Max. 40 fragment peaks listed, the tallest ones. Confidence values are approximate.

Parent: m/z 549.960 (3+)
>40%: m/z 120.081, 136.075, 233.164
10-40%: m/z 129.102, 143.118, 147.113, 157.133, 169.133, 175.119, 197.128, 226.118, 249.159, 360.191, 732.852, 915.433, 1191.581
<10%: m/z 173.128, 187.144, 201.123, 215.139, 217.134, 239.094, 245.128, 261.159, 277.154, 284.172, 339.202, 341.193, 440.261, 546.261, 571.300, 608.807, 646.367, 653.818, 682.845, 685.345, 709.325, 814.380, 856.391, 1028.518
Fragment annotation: no ion series assigned
Ranked matches: unknown

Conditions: Digestion enzyme: trypsin. These spectra were measured on Q Exactive HF.